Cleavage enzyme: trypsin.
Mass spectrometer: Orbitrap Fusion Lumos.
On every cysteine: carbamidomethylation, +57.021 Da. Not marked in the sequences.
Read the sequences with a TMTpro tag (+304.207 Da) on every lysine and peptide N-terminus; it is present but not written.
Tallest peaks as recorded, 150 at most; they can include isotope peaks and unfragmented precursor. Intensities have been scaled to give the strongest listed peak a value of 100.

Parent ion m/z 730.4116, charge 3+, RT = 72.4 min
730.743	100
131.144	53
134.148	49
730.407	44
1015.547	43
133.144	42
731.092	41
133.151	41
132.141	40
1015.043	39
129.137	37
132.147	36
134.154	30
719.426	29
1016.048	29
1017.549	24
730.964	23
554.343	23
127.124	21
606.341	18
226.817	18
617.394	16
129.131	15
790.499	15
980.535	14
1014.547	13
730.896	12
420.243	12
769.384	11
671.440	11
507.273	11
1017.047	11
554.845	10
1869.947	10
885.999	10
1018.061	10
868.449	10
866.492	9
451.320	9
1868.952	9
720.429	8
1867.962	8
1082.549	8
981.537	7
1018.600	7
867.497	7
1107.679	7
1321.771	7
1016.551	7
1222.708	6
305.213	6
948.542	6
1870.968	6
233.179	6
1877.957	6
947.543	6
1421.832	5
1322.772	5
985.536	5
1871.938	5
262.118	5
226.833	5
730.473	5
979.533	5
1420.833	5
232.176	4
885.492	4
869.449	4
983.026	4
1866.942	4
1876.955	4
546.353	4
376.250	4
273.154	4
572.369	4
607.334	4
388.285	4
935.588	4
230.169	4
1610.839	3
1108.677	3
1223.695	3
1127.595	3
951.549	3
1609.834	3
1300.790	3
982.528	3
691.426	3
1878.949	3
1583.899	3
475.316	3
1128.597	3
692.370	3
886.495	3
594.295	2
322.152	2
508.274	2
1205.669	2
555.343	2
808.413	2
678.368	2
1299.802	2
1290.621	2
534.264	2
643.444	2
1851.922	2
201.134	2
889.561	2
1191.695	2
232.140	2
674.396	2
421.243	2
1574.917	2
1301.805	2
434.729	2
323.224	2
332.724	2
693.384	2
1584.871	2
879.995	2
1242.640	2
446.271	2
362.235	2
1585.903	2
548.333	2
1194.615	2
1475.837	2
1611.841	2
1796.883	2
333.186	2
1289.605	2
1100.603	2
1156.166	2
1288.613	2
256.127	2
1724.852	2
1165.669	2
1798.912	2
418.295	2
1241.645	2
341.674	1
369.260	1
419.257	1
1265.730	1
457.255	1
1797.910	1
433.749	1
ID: DWYVVDATGKTLGR (confidence 99%)
Monoisotopic mass: 2188.2137 Da | Precursor error: -0.4 ppm | Bond coverage: 9 of 13 | Measured neutral mass: 2188.213 Da | Residues the ladder does not order: A7-T8, G9-K10, T11-L12, G13-R14
Annotated peaks:
| m/z | ion |
|---|---|
| 127.124 | tag reporter |
| 129.131 | tag reporter |
| 129.137 | tag reporter |
| 131.144 | tag reporter |
| 132.141 | tag reporter |
| 132.147 | tag reporter |
| 133.144 | tag reporter |
| 133.151 | tag reporter |
| 134.148 | tag reporter |
| 134.154 | tag reporter |
| 232.140 | y2 |
| 305.213 | whole tag |
| 420.243 | b1 |
| 421.243 | b1 iso1 |
| 446.271 | y4 |
| 554.343 | y8^2 |
| 554.845 | y8^2 iso1 |
| 555.343 | y8^2 iso2 |
| 730.407 | parent^3 |
| 730.743 | parent^3 iso1 |
| 769.384 | b3 |
| 868.449 | b4 |
| 869.449 | b4 iso1 |
| 885.492 | y13^2 |
| 935.588 | y6 |
| 979.533 | b12^2 |
| 1082.549 | b6 |
| 1107.679 | y8 |
| 1108.677 | y8 iso1 |
| 1205.669 | y9-NH3 |
| 1222.708 | y9 |
| 1321.771 | y10 |
| 1322.772 | y10 iso1 |
| 1420.833 | y11 |
| 1421.832 | y11 iso1 |
| 1583.899 | y12 |